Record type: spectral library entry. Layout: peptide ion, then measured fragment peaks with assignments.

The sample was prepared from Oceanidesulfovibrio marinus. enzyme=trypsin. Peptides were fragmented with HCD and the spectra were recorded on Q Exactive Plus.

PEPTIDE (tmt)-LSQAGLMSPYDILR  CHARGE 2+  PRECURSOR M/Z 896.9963
110.071 Th, 1
120.081 Th, 2
136.075 Th, 2 [Y immonium]
175.119 Th, 9 [y1]
175.156 Th, 1
176.159 Th, 1
220.132 Th, 1
220.144 Th, 2
224.366 Th, 1
224.380 Th, 1
227.101 Th, 1
230.170 Th, 15 [intact tag]
248.180 Th, 2
271.175 Th, 1 [y2-NH3]
279.137 Th, 2
288.202 Th, 1 [y2]
315.258 Th, 7 [a1]
343.253 Th, 19 [b1]
376.150 Th, 3 [internal PYD]
376.275 Th, 5
382.149 Th, 1
401.286 Th, 11 [y3]
430.285 Th, 3 [b2]
447.312 Th, 2
462.327 Th, 1
463.182 Th, 1 [internal SPYD]
473.327 Th, 3
490.322 Th, 9
538.260 Th, 1
558.344 Th, 3 [b3]
573.804 Th, 1 [y10-H2O++]
591.370 Th, 2
595.281 Th, 1
619.364 Th, 23
629.380 Th, 3 [b4]
686.402 Th, 2 [b5]
704.456 Th, 8
717.470 Th, 1
732.448 Th, 20
776.430 Th, 2 [y6]
799.487 Th, 3 [b6]
806.474 Th, 2
815.481 Th, 1
833.496 Th, 100
863.459 Th, 2 [y7]
875.512 Th, 1
876.176 Th, 3
876.505 Th, 3
876.839 Th, 2
879.484 Th, 7
882.477 Th, 3
887.992 Th, 2 [prec-H2O++]
888.489 Th, 3 [prec-H2O++ iso1]
930.528 Th, 4 [b7]
994.505 Th, 1 [y8]
1017.558 Th, 3 [b8]
1164.608 Th, 3 [y10]
1235.644 Th, 2 [y11]
1392.706 Th, 3 [b11]
1450.728 Th, 3 [y13]
1451.742 Th, 3 [y13 iso1]
1634.858 Th, 2
1635.852 Th, 2
1638.865 Th, 2
Assignment confidence: 99%